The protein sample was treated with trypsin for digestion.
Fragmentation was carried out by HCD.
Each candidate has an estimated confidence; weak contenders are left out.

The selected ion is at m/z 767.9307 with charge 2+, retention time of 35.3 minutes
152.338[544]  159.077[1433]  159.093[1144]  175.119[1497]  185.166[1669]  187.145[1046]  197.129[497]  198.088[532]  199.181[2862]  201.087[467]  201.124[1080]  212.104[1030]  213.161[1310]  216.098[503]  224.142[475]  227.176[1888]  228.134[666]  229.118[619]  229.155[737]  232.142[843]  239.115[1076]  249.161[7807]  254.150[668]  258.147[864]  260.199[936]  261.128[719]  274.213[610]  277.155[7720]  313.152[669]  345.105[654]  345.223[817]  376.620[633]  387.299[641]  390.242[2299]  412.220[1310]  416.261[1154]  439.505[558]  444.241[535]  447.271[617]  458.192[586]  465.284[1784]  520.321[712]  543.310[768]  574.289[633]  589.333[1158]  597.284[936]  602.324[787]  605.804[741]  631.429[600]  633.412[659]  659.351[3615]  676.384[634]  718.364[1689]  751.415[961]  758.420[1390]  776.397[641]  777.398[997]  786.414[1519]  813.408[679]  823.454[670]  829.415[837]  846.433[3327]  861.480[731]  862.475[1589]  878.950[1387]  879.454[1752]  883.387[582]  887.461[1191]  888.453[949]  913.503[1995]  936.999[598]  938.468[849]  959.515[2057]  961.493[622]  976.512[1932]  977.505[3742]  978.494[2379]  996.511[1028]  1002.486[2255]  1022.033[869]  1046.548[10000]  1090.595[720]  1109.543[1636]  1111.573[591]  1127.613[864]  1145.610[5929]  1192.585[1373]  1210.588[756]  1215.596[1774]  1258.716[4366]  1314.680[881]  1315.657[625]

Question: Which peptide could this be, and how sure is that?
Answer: YIIVSLQEAETLR
Confidence: 99%

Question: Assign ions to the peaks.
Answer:
- 175.119: y1
- 249.161: a2
- 277.155: b2
- 390.242: b3
- 458.192: int. QEAE
- 589.333: y5
- 718.364: y6
- 829.415: y7-NH3
- 846.433: y7
- 959.515: y8
- 1046.548: y9
- 1127.613: y10-H2O
- 1145.610: y10
- 1258.716: y11

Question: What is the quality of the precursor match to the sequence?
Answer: Theory gives m/z 767.9274; the error is then +4.3 ppm.

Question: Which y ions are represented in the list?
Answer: y1, y5, y6, y7, y8, y9, y10 and y11.

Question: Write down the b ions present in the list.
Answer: b2 and b3.